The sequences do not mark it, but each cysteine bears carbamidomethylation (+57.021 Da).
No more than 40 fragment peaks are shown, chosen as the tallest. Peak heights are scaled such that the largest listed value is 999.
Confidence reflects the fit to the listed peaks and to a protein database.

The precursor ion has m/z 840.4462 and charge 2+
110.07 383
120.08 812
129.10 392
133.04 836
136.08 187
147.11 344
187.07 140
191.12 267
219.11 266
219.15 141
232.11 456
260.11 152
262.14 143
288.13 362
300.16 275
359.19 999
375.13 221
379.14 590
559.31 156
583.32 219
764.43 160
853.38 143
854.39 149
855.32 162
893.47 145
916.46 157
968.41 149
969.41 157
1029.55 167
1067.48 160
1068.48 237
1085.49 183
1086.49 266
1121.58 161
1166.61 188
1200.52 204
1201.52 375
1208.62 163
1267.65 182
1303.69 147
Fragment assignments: 110.07 [immonium H], 129.10 [y1-H2O], 147.11 [y1], 187.07 [b2], 262.14 [y2], 300.16 [b3], 359.19 [y3], 559.31 [y5], 764.43 [b7], 893.47 [b8], 916.46 [y8], 1029.55 [y9], 1121.58 [b10], 1166.61 [y10], 1208.62 [b11], 1267.65 [y11], 1303.69 [b12-H2O]
Rank 1: GEILTHLELDSLPDK
Confidence in the match: 0.99
Theoretical neutral mass: 1678.8778 Da
Share of listed intensity explained: 39%
Bond coverage: 12 of 14
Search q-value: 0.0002
Measured neutral mass: 1678.878 Da
Residues whose order the peaks leave open: G1-E2, L9-D10

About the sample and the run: Proteins were subjected to digestion with trypsin. Tandem mass spectra were obtained on Orbitrap Exploris 480 by means of HCD fragmentation.